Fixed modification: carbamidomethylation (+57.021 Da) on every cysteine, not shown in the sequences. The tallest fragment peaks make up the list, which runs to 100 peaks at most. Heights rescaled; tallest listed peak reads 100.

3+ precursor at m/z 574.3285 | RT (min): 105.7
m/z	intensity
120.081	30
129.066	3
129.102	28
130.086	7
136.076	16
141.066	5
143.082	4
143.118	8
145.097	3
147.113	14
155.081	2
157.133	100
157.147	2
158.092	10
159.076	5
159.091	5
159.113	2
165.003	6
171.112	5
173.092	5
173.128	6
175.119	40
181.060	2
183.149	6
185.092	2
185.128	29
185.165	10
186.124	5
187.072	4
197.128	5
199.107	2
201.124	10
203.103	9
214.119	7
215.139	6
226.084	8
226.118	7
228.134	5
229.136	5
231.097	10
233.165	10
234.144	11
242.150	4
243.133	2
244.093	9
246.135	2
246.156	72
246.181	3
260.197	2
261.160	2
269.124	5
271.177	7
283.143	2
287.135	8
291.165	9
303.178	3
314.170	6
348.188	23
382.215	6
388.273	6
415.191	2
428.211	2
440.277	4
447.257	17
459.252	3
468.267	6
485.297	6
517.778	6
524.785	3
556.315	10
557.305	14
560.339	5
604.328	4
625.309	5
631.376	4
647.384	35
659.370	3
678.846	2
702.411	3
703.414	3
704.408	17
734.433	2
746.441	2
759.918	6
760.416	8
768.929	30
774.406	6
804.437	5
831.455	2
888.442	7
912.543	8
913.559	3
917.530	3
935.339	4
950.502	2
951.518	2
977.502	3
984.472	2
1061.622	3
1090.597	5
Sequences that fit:
1. AIENPQRPLAAIVGGSK, near certain, 99%
PTMs: none; Precursor mass error: +0.3 ppm; Cleavages seen: 12 of 16; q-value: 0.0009; Stretches of unproven order: A1-I2, P5-R7, P8-L9
Peaks accounted for:
ion	m/z
y1-H2O	129.102
y1-NH3	130.086
y1	147.113
a2	157.133
b2	185.128
internal VGG	214.119
y2	234.144
y3	291.165
b3	314.170
y4	348.188
b4	428.211
y5	447.257
y6	560.339
y7	631.376
y13++	647.384
y8	702.411
y14++	704.408
y15-H2O++	759.918
y15-NH3++	760.416
y15++	768.929
y10	912.543
b10	1090.597

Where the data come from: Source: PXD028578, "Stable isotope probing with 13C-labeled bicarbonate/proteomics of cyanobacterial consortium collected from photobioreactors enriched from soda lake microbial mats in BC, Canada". Experimental condition: organism: cyanobacterial consortium (Candidatus Phormidium alkaliphilum with heterotrophic bacteria); material: cell pellet; treatment: 13C-bicarbonate (2% 13C); setting: stirred photobioreactor, 16:8 h light:dark. Digested with trypsin. The spectra come from Q Exactive, and fragmentation was by HCD.